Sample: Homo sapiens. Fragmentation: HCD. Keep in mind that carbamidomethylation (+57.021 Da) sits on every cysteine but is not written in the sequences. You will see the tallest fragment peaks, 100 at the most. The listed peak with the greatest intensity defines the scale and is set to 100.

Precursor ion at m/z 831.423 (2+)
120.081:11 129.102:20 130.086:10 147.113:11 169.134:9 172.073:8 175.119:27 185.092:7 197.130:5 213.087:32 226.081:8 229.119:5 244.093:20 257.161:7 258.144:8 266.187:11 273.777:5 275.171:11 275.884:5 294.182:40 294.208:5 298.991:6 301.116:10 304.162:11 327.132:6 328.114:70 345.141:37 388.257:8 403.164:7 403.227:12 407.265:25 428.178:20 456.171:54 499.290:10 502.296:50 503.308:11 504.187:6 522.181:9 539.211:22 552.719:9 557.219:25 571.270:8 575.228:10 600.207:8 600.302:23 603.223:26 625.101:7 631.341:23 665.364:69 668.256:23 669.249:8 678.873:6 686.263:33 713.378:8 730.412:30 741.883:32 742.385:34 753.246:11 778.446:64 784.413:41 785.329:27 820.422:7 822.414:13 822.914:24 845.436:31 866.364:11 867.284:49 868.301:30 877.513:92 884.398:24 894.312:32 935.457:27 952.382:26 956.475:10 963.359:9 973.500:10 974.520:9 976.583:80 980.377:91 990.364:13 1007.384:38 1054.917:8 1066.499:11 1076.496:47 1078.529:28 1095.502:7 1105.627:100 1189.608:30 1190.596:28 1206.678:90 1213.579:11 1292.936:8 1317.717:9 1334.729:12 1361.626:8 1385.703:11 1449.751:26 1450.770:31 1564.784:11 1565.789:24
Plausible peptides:
1. PDDQTEVVIYVVER | confident
Molecular formula: C73H116N18O26 | Calculated mass: 1660.8308 Da | Measured neutral mass: 1660.831 Da
Ions assigned: 1105.63 [y9], 877.51 [y7], 1206.68 [y10], 976.58 [y8], 328.11 [b3], 665.36 [y5], 778.45 [y6], 456.17 [b4], 502.30 [y4], 345.14 [internal-DQT], 686.26 [b6], 213.09 [b2], 785.33 [b7], 175.12 [y1], 1449.75 [y12], 557.22 [b5], 822.91 [precursor-NH3²⁺], 884.40 [b8], 668.26 [b6-H2O], 539.21 [b5-H2O], 428.18 [a4], 244.09 [internal-DQ], 822.41 [precursor-H2O²⁺], 1334.73 [y11], 403.23 [y3], 304.16 [y2], 1564.78 [y13], 1317.72 [y11-NH3], 185.09 [a2], 327.13 [internal-DQT-H2O], 229.12 [internal-EV]